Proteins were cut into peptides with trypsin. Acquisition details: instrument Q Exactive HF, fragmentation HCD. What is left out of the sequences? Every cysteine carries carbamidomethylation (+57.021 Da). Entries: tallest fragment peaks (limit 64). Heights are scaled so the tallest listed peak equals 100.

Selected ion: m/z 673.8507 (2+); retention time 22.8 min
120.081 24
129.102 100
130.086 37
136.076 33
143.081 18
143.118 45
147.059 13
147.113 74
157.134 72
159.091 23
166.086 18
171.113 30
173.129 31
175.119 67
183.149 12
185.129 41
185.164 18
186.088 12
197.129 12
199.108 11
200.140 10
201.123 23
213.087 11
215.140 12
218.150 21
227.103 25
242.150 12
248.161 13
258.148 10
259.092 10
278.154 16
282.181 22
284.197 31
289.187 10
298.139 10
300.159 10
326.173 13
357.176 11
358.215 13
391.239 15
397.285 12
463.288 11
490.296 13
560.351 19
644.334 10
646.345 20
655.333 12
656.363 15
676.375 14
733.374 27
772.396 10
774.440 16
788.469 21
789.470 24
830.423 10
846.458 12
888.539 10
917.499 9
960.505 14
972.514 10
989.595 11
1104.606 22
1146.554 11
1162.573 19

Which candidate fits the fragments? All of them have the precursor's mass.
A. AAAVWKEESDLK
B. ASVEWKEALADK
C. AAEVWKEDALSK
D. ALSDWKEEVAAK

D
Count of matched b and y ions: 2 for A, 5 for B, 2 for C and 7 for D.

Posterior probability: 0.99
Peak identities: y1-H2O at 129.102 | y1 at 147.113 | a2 at 157.134 | b2 at 185.129 | y1-NH3 at 130.086 | y2-NH3 at 201.123 | Imm-W at 159.091 | y2 at 218.150 | y6 at 646.345 | y10 at 1162.573 | y7 at 774.440 | internal VAA at 242.150 | y3 at 289.187 | y2-H2O at 200.140